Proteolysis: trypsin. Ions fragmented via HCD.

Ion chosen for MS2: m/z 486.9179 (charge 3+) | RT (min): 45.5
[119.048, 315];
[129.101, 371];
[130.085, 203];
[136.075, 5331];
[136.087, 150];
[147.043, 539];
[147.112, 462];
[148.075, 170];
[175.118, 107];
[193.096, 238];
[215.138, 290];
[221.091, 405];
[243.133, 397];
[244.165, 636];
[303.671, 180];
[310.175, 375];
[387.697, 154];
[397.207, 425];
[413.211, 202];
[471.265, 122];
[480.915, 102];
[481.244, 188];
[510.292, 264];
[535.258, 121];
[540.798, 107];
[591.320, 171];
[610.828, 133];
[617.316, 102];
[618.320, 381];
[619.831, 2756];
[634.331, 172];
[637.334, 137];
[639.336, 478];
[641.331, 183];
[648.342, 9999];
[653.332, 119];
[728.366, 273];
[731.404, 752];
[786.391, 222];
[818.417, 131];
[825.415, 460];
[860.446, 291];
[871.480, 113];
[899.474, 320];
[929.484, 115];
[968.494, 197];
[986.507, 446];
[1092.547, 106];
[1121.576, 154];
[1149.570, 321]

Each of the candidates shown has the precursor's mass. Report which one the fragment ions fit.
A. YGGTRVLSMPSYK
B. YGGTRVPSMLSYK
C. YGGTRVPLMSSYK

YGGTRVPSMLSYK, labeled B. Matches (b and y ions) = 13 for A, 17 for B and 14 for C.

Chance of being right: 99%
Fragment assignments: 129.101 (y1-H2O), 130.085 (y1-NH3), 136.075 (imm Y), 147.112 (y1), 193.096 (a2), 221.091 (b2), 310.175 (y2), 397.207 (y3), 413.211 (y7++), 480.915 (precursor-H2O+++), 481.244 (precursor-NH3+++), 510.292 (y4), 535.258 (b5), 540.798 (y9++), 591.320 (y10++), 610.828 (y11-H2O++), 619.831 (y11++), 634.331 (b6), 639.336 (y12-H2O++), 641.331 (y5), 648.342 (y12++), 728.366 (y6), 818.417 (b8), 825.415 (y7), 1121.576 (a11), 1149.570 (b11)